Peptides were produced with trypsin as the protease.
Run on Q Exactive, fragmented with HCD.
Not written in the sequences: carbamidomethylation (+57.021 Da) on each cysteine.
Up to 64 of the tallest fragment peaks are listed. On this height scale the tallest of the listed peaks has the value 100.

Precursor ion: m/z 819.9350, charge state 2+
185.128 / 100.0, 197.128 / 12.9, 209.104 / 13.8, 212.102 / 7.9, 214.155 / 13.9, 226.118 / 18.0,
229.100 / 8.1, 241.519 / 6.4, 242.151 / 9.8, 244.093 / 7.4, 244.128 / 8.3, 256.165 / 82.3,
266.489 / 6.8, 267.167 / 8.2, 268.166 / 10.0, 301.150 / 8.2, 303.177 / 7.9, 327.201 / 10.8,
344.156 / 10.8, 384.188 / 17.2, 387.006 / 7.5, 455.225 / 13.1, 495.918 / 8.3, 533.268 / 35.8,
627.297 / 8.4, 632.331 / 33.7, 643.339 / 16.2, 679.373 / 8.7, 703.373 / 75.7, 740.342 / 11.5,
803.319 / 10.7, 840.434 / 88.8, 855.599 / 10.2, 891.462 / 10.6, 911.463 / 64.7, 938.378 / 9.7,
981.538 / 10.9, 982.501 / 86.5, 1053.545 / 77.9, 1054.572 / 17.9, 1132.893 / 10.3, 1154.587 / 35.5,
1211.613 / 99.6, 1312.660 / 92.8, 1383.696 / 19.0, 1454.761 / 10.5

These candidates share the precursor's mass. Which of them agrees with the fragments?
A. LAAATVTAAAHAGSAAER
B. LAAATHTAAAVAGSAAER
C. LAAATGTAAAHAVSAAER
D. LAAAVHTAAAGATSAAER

Select C (LAAATGTAAAHAVSAAER).

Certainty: 0.99
Interpreted peaks:
  185.128 b(2)
  1211.613 y(13)
  1312.660 y(14)
  840.434 y(8)
  982.501 y(10)
  256.165 b(3)
  1053.545 y(11)
  703.373 y(7)
  911.463 y(9)
  533.268 y(5)
  1154.587 y(12)
  632.331 y(6)
  1383.696 y(15)
  226.118 int AAT-H2O
  209.104 int AH
  327.201 b(4)
  244.128 int AAT
  301.150 int AATG